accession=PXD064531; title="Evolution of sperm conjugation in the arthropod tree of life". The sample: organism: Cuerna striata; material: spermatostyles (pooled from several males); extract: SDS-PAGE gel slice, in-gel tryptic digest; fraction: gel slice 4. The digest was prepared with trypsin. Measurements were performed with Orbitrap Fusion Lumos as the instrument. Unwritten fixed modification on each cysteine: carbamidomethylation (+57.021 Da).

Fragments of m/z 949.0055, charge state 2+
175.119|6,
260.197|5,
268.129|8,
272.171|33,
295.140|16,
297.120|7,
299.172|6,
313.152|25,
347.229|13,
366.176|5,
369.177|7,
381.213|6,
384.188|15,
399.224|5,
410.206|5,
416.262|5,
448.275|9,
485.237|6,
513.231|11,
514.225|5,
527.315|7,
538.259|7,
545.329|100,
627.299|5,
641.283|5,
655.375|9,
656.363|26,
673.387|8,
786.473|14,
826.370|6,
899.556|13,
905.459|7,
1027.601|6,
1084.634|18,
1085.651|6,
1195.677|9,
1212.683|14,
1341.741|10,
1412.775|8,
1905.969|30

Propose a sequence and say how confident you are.
1. TAPSQAEQGQLLQPTSLK (confidence 0.99)

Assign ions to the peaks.
260.197 y2 | 295.140 int(PSQ-H2O) | 299.172 int(GQL) | 313.152 int(PSQ) | 347.229 y3 | 384.188 int(APSQ) | 399.224 int(PTSL) | 448.275 y4 | 485.237 b5 | 513.231 int(PSQAE) | 527.315 y5-H2O | 538.259 b6-H2O | 545.329 y5 | 655.375 y6-H2O | 656.363 y6-NH3 | 673.387 y6 | 786.473 y7 | 899.556 y8 | 1084.634 y10 | 1195.677 y11-NH3 | 1212.683 y11 | 1341.741 y12 | 1412.775 y13

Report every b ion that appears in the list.
b5.